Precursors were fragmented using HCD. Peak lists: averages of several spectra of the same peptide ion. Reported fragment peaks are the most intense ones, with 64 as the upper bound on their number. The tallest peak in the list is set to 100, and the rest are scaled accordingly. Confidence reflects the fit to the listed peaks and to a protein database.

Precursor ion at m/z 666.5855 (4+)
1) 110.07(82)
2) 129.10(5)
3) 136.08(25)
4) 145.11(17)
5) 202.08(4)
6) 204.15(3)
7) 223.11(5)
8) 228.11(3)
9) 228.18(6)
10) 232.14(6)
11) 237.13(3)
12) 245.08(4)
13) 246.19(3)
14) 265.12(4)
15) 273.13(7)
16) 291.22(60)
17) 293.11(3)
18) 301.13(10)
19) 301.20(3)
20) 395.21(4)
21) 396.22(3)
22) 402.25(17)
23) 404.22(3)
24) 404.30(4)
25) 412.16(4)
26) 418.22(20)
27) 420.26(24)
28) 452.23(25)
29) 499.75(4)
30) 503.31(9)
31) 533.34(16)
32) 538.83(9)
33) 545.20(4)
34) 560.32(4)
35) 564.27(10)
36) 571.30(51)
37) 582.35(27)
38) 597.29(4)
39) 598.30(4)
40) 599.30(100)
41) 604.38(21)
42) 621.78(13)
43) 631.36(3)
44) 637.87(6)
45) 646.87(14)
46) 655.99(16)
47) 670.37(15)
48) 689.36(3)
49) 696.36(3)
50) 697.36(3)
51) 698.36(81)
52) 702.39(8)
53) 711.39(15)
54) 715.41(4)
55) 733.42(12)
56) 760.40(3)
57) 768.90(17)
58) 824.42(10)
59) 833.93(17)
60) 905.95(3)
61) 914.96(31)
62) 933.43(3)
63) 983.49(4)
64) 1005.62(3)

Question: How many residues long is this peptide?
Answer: 19 amino acid residues.

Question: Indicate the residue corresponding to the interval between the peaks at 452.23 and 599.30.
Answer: The difference is 147.07, which corresponds to phenylalanine (F), residue mass 147.07.

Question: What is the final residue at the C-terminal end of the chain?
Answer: Residue: lysine (K).

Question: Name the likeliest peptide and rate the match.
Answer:
1. (itraq4)-SYGFVHYEDEESAK(itraq4)EAIEK(itraq4): 99%

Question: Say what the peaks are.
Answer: b4 = 599.30, imm H = 110.07, b5 = 698.36, y1 = 291.22, a4 = 571.30, y13^2+ = 914.96, y8^2+ = 582.35, b3 = 452.23, imm Y = 136.08, y2 = 420.26, y4 = 604.38, b6^2+ = 418.22, tag ion = 145.11, y2-18 = 402.25, y11^2+ = 768.90, y14^3+ = 655.99, y3 = 533.34, a5 = 670.37, y10^2+ = 711.39, y9^2+ = 646.87, b9^2+ = 621.78, y5 = 733.42, b8^2+ = 564.27, internal HY = 301.13, y12-18^2+ = 824.42, y6^2+ = 503.31, y7^2+ = 538.83, y10-18^2+ = 702.39, internal HY-28 = 273.13, b1 = 232.14, y9-18^2+ = 637.87, b7^2+ = 499.75, internal YE-28 = 265.12, y14^2+ = 983.49, internal ESAK(itraq4) = 560.32, y5-18 = 715.41, b2 = 395.21, internal ED = 245.08, internal HYED = 545.20, internal YE = 293.11, a1 = 204.15, internal VH = 237.13, y6 = 1005.62, y13-18^2+ = 905.95, y11-17^2+ = 760.40

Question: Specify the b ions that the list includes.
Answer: b1, b2, b3, b4, b5, b6, b7, b8 and b9.